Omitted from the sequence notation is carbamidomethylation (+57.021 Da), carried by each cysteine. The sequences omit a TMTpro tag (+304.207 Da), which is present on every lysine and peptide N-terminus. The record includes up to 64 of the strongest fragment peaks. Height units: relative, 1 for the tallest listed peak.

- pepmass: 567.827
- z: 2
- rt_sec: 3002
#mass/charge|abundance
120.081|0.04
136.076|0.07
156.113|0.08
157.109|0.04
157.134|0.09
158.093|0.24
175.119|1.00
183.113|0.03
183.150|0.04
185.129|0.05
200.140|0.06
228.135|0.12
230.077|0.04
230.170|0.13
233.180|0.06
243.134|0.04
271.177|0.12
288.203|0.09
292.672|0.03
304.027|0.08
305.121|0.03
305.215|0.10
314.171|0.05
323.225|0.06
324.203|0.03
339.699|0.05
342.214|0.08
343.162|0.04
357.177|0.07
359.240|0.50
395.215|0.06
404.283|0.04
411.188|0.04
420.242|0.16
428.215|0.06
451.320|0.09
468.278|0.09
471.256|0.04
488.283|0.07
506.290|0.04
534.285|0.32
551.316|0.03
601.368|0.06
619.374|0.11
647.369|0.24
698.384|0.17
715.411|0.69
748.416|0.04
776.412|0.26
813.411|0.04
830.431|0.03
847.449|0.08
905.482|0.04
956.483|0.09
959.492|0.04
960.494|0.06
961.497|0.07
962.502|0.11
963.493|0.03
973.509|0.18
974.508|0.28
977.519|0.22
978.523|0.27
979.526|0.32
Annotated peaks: 175.12 [y1], 288.20 [y2], 359.24 [y3], 488.28 [y4], 601.37 [y5], 715.41 [y6], 420.24 [b1], 534.29 [b2], 647.37 [b3], 776.41 [b4], 847.45 [b5], 157.11 [y1-H2O], 158.09 [y1-NH3], 271.18 [y2-NH3], 342.21 [y3-NH3], 471.26 [y4-NH3], 292.67 [y5-NH3++], 698.38 [y6-NH3], 506.29 [a2], 619.37 [a3], 748.42 [a4], 157.13 [int(AL-CO)], 185.13 [int(AL)], 200.14 [int(NL-CO)], 228.14 [int(NL)], 243.13 [int(LE)], 314.17 [int(LEA)], 357.18 [int(NLE)], 428.22 [int(NLEA)], 305.22 [whole tag]
Possible sequences:
- DNLEALR	0.99
Modifications: only the fixed ones | Molecular formula: C42[13C]7H84N12[15N]2O16 | Monoisotopic mass: 1133.6365 Da | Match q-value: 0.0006 | Organism: Rattus norvegicus

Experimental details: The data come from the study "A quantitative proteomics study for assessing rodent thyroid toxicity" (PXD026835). Source species: Rattus norvegicus. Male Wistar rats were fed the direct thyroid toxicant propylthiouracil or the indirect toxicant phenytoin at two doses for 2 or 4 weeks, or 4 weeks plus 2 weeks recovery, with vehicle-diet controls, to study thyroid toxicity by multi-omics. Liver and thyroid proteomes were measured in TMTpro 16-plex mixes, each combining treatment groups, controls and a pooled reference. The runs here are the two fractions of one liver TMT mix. Sample conditions: strain: Wistar (RjHan:WI), male; material: liver; fraction: 1. Digestion of the proteins employed trypsin. The spectra come from Q Exactive HF, and fragmentation was by HCD.